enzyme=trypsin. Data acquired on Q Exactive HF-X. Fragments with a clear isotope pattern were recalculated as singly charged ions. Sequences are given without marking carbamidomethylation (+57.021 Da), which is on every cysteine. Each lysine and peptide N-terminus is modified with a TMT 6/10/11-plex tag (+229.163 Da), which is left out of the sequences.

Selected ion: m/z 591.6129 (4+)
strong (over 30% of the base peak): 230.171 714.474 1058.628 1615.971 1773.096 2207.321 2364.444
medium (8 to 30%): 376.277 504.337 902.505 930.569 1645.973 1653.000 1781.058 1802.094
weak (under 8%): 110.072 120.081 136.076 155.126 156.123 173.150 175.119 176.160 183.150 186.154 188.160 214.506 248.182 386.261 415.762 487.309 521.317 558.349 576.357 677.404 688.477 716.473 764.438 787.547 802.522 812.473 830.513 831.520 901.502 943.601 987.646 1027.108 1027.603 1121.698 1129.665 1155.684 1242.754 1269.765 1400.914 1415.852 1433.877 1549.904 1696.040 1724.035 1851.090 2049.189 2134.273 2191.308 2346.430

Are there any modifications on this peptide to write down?
No modifications to list.

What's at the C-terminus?
It is lysine (K).

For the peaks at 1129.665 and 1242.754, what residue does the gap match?
Measured gap 113.089 versus residue mass 113.084: a match to leucine or isoleucine (L/I).

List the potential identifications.
KEVDQAIKSTAEK
Estimated confidence: 99%

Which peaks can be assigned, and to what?
y1 at 376.277; y3 at 576.357; y4 at 677.404; y5 at 764.438; y6 at 1121.698; y9 at 1433.877; b2 at 716.473; b4 at 930.569; b5 at 1058.628; b6 at 1129.665; b7 at 1242.754; y2-H2O at 487.309; y3-H2O at 558.349; a2 at 688.477; a3 at 787.547; intact tag at 230.171

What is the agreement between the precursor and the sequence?
Expected m/z 591.6134; deviation -0.8 ppm.

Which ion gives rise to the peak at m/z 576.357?
m/z: 576.357 | Ion: y3 | Description: the last 3 residues (AEK), charge 1+

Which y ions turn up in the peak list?
y1, y3, y4, y5, y6 and y9.

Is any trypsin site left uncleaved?
2 (after K1 and K8).